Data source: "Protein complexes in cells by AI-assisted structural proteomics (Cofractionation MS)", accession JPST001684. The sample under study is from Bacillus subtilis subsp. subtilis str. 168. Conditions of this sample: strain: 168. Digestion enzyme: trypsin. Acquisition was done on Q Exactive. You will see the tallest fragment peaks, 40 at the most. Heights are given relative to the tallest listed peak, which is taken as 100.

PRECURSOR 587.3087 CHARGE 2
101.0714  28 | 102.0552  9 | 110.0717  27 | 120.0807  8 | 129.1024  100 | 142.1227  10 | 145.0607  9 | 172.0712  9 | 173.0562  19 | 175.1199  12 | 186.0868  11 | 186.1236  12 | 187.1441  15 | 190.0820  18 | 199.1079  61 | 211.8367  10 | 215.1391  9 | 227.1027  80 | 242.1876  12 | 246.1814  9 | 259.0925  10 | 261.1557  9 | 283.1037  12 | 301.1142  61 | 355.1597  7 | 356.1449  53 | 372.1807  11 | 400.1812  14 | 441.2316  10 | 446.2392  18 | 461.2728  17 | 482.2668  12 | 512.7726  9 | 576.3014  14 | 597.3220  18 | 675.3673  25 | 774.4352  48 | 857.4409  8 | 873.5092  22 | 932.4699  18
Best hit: DGQVVVN(deam)GSAVK (prob. 0.99)
Calculated mass: 1172.6037 Da
Mass error: -0.7 ppm
Cleavages seen: 7 of 11
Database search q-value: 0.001
Protein's organism: Bacillus subtilis
Order taken from the database: D1-G2, G8-A10, V11-K12
Fragment matches: 129.10 = y1-H2O, 301.11 = b3, 774.44 = y8, 101.07 = Q immonium, 675.37 = y7, 873.51 = y9, 173.06 = b2, 461.27 = y5, 400.18 = b4, 576.30 = y6, 283.10 = b3-H2O, 246.18 = y2, 145.06 = a2